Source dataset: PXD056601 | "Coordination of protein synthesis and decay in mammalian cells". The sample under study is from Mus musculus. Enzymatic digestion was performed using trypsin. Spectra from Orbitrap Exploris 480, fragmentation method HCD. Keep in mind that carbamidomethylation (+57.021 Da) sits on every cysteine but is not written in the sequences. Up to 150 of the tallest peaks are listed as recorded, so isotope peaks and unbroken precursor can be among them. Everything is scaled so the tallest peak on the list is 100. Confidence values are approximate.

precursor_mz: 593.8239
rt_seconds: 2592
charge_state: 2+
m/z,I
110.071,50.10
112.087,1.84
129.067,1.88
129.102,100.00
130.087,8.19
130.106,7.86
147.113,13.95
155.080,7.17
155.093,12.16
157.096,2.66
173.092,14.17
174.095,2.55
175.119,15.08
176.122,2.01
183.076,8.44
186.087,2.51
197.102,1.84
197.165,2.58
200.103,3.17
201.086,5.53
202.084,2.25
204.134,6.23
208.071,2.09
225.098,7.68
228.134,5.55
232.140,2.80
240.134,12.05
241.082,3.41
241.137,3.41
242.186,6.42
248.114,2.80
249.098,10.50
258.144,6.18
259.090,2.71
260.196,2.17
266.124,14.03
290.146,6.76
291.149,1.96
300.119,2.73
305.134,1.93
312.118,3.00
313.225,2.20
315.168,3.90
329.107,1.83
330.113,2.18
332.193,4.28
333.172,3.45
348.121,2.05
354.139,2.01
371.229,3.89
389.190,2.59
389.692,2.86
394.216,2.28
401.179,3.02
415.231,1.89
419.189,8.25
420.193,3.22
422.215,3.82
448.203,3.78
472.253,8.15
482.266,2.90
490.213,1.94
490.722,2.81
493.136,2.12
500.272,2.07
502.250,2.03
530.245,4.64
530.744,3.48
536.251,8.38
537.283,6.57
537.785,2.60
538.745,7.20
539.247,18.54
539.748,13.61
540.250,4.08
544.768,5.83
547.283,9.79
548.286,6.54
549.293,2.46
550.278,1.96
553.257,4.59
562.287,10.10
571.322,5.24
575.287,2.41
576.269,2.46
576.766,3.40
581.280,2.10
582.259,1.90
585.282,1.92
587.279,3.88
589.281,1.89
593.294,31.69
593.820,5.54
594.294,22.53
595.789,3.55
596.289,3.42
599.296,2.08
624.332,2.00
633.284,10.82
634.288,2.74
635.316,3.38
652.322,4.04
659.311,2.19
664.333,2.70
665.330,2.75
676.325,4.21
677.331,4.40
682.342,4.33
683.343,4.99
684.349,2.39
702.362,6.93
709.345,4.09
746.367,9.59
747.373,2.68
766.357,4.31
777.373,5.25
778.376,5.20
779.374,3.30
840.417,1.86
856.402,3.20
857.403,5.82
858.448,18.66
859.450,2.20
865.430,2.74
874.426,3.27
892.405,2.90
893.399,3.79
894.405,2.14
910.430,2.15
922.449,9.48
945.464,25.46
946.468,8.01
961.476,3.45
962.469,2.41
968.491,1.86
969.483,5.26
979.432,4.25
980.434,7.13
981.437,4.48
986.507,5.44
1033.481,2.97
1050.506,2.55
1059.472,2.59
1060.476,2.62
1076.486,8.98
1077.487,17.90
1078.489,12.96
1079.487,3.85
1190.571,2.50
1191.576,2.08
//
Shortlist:
1. LKAQLGQDEGK (0.99)
Modified residues: none
Calculated mass: 1185.6354 Da
Error: -1.8 ppm
Bonds covered: 8 of 10
Protein: Histidine--tRNA ligase, cytoplasmic (Hars1, Q61035)
Organism: Mus musculus
Measured neutral mass: 1185.633 Da
Residues the ladder does not order: G6-Q7, D8-E9
What each peak is:
m/z 147.113: y1
m/z 204.134: y2
m/z 448.203: y4
m/z 633.284: y6
m/z 746.367: y7
m/z 874.426: y8
m/z 945.464: y9
m/z 537.283: y10 2+
m/z 242.186: b2
m/z 313.225: b3
m/z 129.102: y1-H2O
m/z 130.087: y1-NH3
m/z 315.168: y3-H2O
m/z 857.403: y8-NH3
m/z 130.106: y1-H2O 13C
m/z 537.785: y10 2+ 13C
m/z 634.288: y6 13C
m/z 747.373: y7 13C
m/z 946.468: y9 13C
Further peaks fit a co-eluting peptide: EAEEKLPSDTEKEDR/3 at m/z 592.61, with y1 175.119, b2 201.086, y2 290.146, y3 419.189, y4 547.283, y5 676.325, y6 777.373, y7 892.405, y8 979.432, y9 1076.486